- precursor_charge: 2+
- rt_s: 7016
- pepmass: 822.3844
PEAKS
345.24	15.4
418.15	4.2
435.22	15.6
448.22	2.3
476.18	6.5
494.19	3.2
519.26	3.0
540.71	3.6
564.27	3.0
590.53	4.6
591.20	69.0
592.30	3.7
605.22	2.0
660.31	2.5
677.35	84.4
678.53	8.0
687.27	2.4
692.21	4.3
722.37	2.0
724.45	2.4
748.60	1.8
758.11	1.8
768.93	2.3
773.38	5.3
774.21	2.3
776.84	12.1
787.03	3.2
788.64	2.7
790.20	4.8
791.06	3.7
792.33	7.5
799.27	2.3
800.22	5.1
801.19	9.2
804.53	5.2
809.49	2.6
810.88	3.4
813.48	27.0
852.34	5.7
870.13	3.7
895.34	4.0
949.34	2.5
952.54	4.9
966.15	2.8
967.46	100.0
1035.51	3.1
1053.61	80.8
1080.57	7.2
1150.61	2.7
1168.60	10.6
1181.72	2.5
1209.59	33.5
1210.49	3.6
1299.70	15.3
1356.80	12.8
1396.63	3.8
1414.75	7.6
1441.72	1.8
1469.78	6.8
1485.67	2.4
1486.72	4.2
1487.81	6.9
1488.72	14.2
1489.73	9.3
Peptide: (+229.16)-DMDTC(+57.02)DLEFLR
Reliability: high
Modified residues: a TMT 6/10/11-plex tag on the N-terminus and carbamidomethylation on C5
Monoisotopic mass: 1642.7534 Da
Mass error: +0.5 ppm
Explained intensity: 76%
Measured neutral mass: 1642.754 Da
Order not fixed by the main ion series: none
Matched peaks: {"345.24": "b1", "435.22": "y3", "448.22": "a2", "476.18": "b2", "564.27": "y4", "591.20": "b3", "592.30": "b3 13C", "677.35": "y5", "678.53": "y5 13C", "692.21": "b4", "813.48": "prec-H2O 2+", "852.34": "b5", "949.34": "b6-H2O", "952.54": "y7", "967.46": "b6", "1035.51": "y8-H2O", "1053.61": "y8", "1080.57": "b7", "1150.61": "y9-H2O", "1168.60": "y9", "1209.59": "b8", "1210.49": "b8 13C", "1299.70": "y10", "1356.80": "b9", "1441.72": "a10", "1469.78": "b10"}

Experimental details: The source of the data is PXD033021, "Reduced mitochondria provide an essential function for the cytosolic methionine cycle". Species sampled: Paratrimastix pyriformis. Differential centrifugation fractions (9 pellets plus cytosol); SP3 trypsin digestion; TMT10plex labelling; pooled and high-pH reversed-phase fractionated into 8 fractions; nanoLC on 50 cm EASY-Spray column, Orbitrap Fusion SPS-MS3. The sample: material: cells; tmt channels: differential centrifugation subcellular fractions (LOPIT). Digestion protease: trypsin. Fragment spectra were generated by CID and measured on Orbitrap Fusion. The fragment scans are low resolution (about ±0.5 m/z).